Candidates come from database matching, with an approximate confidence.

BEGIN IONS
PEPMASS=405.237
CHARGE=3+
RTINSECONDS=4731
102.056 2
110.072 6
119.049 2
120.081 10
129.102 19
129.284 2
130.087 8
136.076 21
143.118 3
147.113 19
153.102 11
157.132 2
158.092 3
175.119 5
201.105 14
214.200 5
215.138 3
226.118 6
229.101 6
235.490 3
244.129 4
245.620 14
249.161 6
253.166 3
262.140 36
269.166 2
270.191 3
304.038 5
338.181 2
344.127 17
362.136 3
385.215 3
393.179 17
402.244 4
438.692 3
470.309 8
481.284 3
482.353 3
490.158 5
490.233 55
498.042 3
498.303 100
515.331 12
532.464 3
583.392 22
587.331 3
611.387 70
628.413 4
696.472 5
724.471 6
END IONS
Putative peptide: LRVEILPMDK
Match probability: 99%
Modifications: none | Calculated monoisotopic mass: 1212.6900 Da | Share of listed intensity explained: 75% | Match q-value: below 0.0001
Peak identities: y1 at 147.113; y2 at 262.140; y3 at 393.179; y4 at 490.233; y4^2 at 245.620; b2 at 270.191; b4 at 498.303; b5 at 611.387; b6 at 724.471; y1-H2O at 129.102; y1-NH3 at 130.087; y2-H2O at 244.129; b2-NH3 at 253.166; a4 at 470.309; a5 at 583.392; a6 at 696.472; int. PM-CO at 201.105; int. PM at 229.101; int. PMD at 344.127; imm(E) at 102.056

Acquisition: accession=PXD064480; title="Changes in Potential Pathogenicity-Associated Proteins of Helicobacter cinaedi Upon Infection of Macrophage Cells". The sample material stems from Helicobacter cinaedi CCUG 18818 = ATCC BAA-847. Conditions of this sample: strain: ATCC BAA-847. Protease for the digest: trypsin. MS used: Q Exactive HF.